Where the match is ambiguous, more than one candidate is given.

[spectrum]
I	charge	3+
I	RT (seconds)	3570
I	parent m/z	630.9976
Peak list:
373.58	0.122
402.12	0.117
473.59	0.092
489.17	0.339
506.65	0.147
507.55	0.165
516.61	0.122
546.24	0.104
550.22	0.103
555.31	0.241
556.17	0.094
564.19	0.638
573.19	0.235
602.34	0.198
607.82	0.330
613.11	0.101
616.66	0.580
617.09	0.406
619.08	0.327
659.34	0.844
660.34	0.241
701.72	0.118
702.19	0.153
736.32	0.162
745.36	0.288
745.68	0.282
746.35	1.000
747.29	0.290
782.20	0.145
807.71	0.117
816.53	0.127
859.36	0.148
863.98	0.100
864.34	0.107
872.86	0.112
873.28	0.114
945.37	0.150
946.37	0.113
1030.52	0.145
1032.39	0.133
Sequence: KGTGTSYSYSLSGISAALK
Estimated confidence: secure
Molecular formula: C83H135N21O29 | Precursor error: -1.3 ppm | Explained intensity: 75% | Bond coverage: 9 of 18 | Observed mass: 1889.971 Da | Residues whose order the peaks leave open: K1-S8, L18-K19
Matched peaks: 402.12 y4, 473.59 y10 2+ or b9 2+, 489.17 y5, 516.61 b10 2+, 546.24 y11-H2O 2+, 555.31 y11 2+, 564.19 b11-H2O 2+, 573.19 b11 2+, 602.34 y6, 607.82 b12-H2O 2+, 616.66 b12 2+, 659.34 y7, 660.34 y7 M+1, 701.72 b14 2+, 736.32 b15-H2O 2+, 745.36 b15 2+, 746.35 y8, 747.29 y8 M+1, 782.20 b8, 816.53 b17 2+, 859.36 y9, 863.98 b18-H2O 2+, 872.86 b18 2+ or y18-H2O 2+, 945.37 b9, 946.37 b9 M+1, 1032.39 b10

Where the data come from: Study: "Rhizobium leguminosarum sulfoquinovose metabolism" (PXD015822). Sampled organism(s): Rhizobium cf. leguminosarum. Sample details: material: whole cell lysate; treatment: sulfoquinovose. The peptides come from proteins digested with trypsin. Instrument = LTQ Orbitrap Elite; fragmentation = CID. Fragments were measured at unit resolution, so match them within 0.5 m/z.